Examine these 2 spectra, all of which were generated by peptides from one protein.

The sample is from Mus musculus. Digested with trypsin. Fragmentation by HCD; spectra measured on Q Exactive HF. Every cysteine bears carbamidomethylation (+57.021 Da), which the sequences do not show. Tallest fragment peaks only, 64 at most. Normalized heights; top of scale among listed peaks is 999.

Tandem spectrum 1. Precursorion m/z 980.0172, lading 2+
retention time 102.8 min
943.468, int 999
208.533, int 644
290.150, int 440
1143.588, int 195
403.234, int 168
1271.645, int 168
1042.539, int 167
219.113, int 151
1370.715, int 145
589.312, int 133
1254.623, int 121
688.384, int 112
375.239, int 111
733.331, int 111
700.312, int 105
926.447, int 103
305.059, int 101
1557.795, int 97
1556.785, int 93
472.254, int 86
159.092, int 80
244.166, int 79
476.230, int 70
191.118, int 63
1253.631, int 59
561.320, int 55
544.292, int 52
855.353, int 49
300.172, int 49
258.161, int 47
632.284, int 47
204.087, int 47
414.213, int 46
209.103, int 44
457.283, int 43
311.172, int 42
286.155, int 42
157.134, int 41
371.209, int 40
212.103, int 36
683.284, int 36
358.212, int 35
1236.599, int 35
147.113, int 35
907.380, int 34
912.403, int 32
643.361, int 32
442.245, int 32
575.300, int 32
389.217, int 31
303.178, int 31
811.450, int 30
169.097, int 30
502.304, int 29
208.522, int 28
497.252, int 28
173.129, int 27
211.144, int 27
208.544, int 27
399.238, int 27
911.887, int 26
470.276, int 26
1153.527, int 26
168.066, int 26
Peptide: AFAIWVQTVPLTCNNPK
Certainty: high, 99%
Marked peaks:
147.113	y1
159.092	Imm-W
191.118	a2
211.144	internal PL
212.103	internal NP
219.113	b2
244.166	y2
258.161	internal WV-CO
286.155	internal WV
290.150	b3
300.172	internal IW
358.212	y3
371.209	internal AIW
375.239	a4
399.238	internal IWV
403.234	b4
414.213	internal WVQ
470.276	internal AIWV
472.254	y4
561.320	a5
589.312	b5
632.284	y5
688.384	b6
700.312	internal PLTCNN
733.331	y6
926.447	y8-NH3
943.468	y8
1042.539	y9
1143.588	y10
1253.631	y11-H2O
1254.623	y11-NH3
1271.645	y11
1370.715	y12
1556.785	y13
1557.795	y13 M+1

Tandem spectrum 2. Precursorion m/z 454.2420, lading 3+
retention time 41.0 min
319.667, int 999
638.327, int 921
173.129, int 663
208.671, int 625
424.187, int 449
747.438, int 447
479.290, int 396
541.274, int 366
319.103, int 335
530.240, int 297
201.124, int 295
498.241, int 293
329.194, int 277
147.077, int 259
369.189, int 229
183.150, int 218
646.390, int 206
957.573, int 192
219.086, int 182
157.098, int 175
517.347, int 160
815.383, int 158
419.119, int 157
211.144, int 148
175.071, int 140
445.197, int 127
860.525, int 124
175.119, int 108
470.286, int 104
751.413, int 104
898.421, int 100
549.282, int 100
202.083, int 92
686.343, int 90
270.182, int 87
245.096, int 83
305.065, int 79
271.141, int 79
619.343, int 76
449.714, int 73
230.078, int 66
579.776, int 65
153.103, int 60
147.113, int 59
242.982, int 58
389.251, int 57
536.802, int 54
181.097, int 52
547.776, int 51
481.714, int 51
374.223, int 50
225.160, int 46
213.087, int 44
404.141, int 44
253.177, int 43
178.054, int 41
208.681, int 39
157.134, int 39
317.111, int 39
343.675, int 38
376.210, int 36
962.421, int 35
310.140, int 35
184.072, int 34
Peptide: SSNDPLTETIRK
Certainty: high, 99%
Marked peaks:
147.077	a2
147.113	y1
175.071	b2
317.111	internal SND
374.223	y6 2+
404.141	b4
470.286	y8-H2O 2+
479.290	y8 2+
517.347	y4
536.802	y9 2+
646.390	y5
747.438	y6
860.525	y7
957.573	y8

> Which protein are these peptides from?
Murinoglobulin-1 (Mug1, P28665).

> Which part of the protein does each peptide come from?
SSNDPLTETIRK (724-735), AFAIWVQTVPLTCNNPK (1342-1358).

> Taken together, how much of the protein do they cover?
They account for 29 of the protein's 1476 residues (2%).